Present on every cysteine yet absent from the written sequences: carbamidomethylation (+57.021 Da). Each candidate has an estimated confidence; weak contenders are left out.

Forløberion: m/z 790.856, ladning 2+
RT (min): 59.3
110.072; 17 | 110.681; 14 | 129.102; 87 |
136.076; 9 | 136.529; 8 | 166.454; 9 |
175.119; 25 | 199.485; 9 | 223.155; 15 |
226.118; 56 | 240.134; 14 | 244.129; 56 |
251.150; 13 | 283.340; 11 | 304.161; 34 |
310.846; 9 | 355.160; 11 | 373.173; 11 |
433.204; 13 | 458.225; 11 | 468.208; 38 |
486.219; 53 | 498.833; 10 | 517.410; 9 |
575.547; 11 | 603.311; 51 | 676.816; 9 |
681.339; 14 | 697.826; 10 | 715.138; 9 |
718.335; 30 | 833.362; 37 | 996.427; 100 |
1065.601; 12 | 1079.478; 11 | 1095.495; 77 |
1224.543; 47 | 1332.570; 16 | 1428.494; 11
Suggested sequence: (ac)-ADKEVYDDAVEER
Estimated confidence: 0.99
Formula: C66H101N17O28
Monoisotopic mass: 1579.7002 Da
Cleavages seen: 10 of 12
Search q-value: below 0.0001
From protein: Histone-binding protein RBBP4-like N-terminal domain-containing protein (rbb4l, A0A8P4KM68)
Residues: 2-14
Organism: Dicentrarchus labrax
Order not shown by the fragments: A1-D2, A9-V10
Interpreted peaks: 136.076 immonium Y | 175.119 y1+ | 244.129 DK internal | 304.161 y2+ | 355.160 DKE-H2O internal | 373.173 DKE internal | 433.204 y3+ | 458.225 a4+ | 468.208 b4-H2O+ | 486.219 b4+ | 603.311 y5+ | 676.816 y11++ | 718.335 y6+ | 833.362 y7+ | 996.427 y8+ | 1095.495 y9+ | 1224.543 y10+

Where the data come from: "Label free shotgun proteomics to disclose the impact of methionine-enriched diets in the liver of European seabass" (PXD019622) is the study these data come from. The sample was prepared from Dicentrarchus labrax. Conditions of this sample: material: liver; time: 85 days of feeding. The digestion used trypsin. Spectrometer: Q Exactive.